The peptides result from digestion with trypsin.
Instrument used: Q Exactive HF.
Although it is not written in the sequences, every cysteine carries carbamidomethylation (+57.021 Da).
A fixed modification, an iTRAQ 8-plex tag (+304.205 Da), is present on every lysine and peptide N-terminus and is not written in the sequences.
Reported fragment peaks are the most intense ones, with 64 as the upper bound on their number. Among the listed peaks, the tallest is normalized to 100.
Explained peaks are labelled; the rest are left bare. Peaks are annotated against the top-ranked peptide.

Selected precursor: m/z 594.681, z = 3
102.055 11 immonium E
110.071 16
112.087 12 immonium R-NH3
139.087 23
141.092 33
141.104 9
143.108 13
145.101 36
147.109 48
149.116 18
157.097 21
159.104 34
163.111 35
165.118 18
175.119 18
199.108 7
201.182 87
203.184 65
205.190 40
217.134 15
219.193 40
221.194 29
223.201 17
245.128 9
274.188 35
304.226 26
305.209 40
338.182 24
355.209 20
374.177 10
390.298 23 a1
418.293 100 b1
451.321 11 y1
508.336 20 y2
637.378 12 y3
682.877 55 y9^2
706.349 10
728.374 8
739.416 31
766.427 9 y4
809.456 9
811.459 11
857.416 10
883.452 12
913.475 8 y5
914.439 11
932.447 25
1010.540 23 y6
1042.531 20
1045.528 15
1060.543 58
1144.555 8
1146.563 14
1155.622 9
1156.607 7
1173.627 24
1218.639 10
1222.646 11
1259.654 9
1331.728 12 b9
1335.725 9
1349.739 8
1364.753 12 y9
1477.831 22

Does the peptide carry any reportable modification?
No, none.

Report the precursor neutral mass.
The neutral mass is 1781.021 Da, from (m/z − 1.00728) × 3.

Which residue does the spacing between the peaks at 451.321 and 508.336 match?
The gap comes to 57.015. The residue that fits is glycine (G), residue mass 57.021.

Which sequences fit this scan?
IPTRPFEEGK, 99%

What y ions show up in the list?
y1, y2, y3, y4, y5, y6 and y9.

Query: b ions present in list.
b1 and b9.